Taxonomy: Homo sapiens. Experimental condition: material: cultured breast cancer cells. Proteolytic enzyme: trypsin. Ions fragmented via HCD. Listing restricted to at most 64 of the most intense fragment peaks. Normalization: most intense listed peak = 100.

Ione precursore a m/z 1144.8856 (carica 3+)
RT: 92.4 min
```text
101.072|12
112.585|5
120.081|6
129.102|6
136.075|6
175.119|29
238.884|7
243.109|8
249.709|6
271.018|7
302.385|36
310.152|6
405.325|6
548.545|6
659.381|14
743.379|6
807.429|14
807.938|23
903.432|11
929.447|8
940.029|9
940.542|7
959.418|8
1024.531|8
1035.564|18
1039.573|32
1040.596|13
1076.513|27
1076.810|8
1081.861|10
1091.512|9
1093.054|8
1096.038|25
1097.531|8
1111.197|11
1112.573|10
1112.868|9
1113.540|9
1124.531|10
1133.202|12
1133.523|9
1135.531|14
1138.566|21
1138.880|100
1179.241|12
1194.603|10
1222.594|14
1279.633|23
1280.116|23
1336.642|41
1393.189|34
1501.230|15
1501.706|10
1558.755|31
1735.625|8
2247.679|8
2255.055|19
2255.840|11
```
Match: TSQNSELNNMQDLVEDYKKKYEDEINKR at M+1
Match confidence: fairly confident, 85%
Competing matches: anything else (doubtful, 15%)
PTMs: none
Formula: C144H231N41O54S
Calculated monoisotopic mass: 3430.6311 Da
Explained intensity: 44%
Backbone bonds with an ion: 11 of 27
Protein's organism: Homo sapiens
Observed mass: 3431.635 Da (M+1 peak)
Stretches of unproven order: T1-N4, S5-E6, M10-Q11, L13-D16, Y17-K19, K20-D23, E24-K27
Assignments:
101.072: immonium Q
136.075: immonium Y
175.119: y1
659.381: y5
807.429: y12(2+)
807.938: y12(2+)+i
1035.564: y16(2+)
1093.054: y17(2+)
1138.566: precursor-H2O(3+)
1138.880: precursor-NH3(3+)
1194.603: y9
1222.594: y19(2+)
1279.633: y20(2+)
1336.642: y21(2+)
1393.189: y22(2+)
1501.230: y24(2+)